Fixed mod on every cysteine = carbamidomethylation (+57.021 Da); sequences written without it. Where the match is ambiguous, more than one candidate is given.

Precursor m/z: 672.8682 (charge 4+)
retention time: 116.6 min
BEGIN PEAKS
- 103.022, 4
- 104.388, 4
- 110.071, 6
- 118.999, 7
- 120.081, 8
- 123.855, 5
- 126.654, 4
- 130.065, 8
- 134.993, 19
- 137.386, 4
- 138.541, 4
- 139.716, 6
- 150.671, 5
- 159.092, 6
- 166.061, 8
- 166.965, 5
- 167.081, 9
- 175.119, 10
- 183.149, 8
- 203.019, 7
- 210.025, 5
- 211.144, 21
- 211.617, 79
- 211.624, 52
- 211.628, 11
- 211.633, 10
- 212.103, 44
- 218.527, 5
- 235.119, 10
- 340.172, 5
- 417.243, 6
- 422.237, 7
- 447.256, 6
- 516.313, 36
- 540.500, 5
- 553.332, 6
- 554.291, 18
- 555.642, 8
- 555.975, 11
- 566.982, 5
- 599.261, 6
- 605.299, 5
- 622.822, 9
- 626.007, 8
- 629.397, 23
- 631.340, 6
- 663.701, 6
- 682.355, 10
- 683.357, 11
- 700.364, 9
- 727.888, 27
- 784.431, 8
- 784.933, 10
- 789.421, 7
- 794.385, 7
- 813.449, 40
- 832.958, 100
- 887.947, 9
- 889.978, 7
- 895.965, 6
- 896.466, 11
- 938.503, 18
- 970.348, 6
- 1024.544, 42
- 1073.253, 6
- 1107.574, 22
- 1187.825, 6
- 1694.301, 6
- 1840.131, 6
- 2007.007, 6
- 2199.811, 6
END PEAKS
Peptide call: IPYPAGTLPNPLLPHPLHEN[+0.9840]EVLR
Confidence: high, 98%
Mods: deamidation on N20
Precursor mass error: +0.1 ppm
Share of listed intensity explained: 54%
Cleavages seen: 12 of 23
Protein: Atrophin-1 (ATN1, P54259)
Location: 1092-1115
Species: Homo sapiens
Observed mass: 2687.444 Da
Order not fixed by the main ion series: I1-P2, Y3-T7, L13-P14, P16-E19, E21-L23
Fragment ions: 110.071 is H immonium, 175.119 is y1, 183.149 is a2, 211.144 is b2, 212.103 is internal PN, 235.119 is internal PH, 422.237 is internal LPNP, 516.313 is y4, 554.291 is y9 2+, 555.642 is y14 3+, 555.975 is y14 3+ isotope, 622.822 is y10 2+, 626.007 is y16 3+, 631.340 is y5, 663.701 is y17 3+, 682.355 is b7-H2O, 700.364 is b7, 727.888 is y12 2+, 784.431 is y13 2+, 784.933 is y13 2+ isotope, 813.449 is b8, 832.958 is y14 2+, 889.978 is y15 2+, 938.503 is y16 2+, 1024.544 is b10, 1107.574 is y9

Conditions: The biological material was derived from Homo sapiens. Experimental condition: strain: U2OS; material: cells; extract: SUMO-modified peptides enriched; method: Q Exactive HF, unfractionated; fraction: unfractionated. Digestion: trypsin. Fragmented by HCD.